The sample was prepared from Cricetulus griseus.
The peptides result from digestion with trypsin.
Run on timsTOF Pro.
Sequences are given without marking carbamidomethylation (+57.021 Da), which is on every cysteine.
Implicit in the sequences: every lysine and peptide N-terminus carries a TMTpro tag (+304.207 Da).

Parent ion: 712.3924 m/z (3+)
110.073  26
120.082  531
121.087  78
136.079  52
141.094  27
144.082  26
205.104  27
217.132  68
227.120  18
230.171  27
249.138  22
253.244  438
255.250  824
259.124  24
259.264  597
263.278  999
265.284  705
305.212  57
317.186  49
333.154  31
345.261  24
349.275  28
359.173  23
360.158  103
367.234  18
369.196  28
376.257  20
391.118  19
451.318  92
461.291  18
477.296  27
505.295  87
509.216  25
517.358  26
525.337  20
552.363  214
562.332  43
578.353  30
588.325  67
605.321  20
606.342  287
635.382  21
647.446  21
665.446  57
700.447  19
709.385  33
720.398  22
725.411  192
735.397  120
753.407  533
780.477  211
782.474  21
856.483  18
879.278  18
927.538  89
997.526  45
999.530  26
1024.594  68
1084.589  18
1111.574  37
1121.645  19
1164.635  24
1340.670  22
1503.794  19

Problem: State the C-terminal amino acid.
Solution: Lysine (K)

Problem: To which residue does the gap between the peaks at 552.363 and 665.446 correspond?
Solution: Gap: 113.083 | Match: leucine or isoleucine (L/I) | Residue mass: 113.084

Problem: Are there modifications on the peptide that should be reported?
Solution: No, there is none to report.

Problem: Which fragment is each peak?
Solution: 451.318 = y1 | 552.363 = y2 | 665.446 = y3 | 780.477 = y4 | 927.538 = y5 | 1024.594 = y6 | 376.257 = b1 | 505.295 = b2 | 606.342 = b3 | 753.407 = b4 | 997.526 = b6 | 1111.574 = b7 | 647.446 = y3-H2O | 588.325 = b3-H2O | 735.397 = b4-H2O | 477.296 = a2 | 578.353 = a3 | 725.411 = a4 | 120.082 = F immonium | 305.212 = whole tag | 121.087 = F immonium isotope

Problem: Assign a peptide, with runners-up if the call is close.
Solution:
1. AETFPFNPFDLTK	very high

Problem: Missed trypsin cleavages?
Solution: None present.